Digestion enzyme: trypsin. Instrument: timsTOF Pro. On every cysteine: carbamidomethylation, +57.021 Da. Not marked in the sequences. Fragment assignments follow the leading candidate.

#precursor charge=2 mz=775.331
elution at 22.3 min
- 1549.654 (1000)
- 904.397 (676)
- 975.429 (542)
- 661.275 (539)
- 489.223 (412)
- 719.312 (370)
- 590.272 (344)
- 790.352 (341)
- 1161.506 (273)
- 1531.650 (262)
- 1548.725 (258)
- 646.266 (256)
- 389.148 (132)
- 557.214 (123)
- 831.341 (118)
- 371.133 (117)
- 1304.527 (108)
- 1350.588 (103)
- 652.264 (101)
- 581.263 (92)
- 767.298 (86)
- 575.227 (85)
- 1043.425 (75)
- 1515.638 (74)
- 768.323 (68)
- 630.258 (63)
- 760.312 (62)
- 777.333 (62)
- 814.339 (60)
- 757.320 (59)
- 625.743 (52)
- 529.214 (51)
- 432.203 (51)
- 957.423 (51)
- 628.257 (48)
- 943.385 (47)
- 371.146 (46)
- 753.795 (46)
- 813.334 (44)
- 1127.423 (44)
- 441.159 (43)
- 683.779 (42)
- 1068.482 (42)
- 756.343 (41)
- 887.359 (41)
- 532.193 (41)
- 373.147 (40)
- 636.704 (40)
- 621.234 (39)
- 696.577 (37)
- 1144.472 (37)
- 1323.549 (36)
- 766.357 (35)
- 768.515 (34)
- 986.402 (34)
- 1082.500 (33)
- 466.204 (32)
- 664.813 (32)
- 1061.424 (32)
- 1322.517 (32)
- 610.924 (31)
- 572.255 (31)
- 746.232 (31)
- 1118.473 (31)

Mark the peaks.
371.133  b_3-H2O
389.148  b_3
432.203  y_3
489.223  y_4
557.214  b_4-H2O
572.255  y_5-H2O
575.227  b_4
581.263  y_10++
590.272  y_5
628.257  b_5-H2O
646.266  b_5
652.264  y_11-H2O++
661.275  y_11++
719.312  y_6
760.312  b_6
790.352  y_7
813.334  b_7-H2O
831.341  b_7
887.359  y_8-NH3
904.397  y_8
957.423  y_9-H2O
975.429  y_9
1043.425  b_9-H2O
1061.424  b_9
1118.473  b_10
1144.472  y_10-NH3
1161.506  y_10
1304.527  y_11-NH3
1549.654  precursor

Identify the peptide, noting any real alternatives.
EVCWANAETGPCR [99%]

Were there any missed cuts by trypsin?
None present.

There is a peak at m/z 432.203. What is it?
The ion at m/z 432.203 is y_3, corresponding to the last 3 residues (PCR), charge 1+.

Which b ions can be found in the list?
b3, b4, b5, b6, b7, b9 and b10.